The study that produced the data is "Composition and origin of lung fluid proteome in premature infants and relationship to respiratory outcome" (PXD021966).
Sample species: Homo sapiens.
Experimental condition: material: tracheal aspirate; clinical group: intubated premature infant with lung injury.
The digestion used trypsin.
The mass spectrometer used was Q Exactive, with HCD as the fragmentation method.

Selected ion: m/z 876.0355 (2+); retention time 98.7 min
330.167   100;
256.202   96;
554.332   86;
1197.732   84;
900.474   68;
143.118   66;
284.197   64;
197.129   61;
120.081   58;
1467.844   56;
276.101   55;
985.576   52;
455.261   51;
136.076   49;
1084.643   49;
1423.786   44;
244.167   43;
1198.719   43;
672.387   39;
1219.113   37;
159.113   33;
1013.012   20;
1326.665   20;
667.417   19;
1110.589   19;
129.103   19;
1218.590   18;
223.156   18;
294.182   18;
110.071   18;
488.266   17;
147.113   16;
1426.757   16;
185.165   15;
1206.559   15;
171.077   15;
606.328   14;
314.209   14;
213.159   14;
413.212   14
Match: (cam)-LLGNVLVTVLAIHFGK
Certainty: likely, 70%
Alternative assignments: none close
Explained peaks:
110.071	immonium H
120.081	immonium F
129.103	y1-18
143.118	a1
147.113	y1
185.165	int(VL-28)
213.159	int(VL)
256.202	a2
284.197	b2
314.209	int(LVT)
455.261	b4
488.266	y4
554.332	b5
667.417	b6
672.387	y6
985.576	y9
1084.643	y10
1197.732	y11
1467.844	y14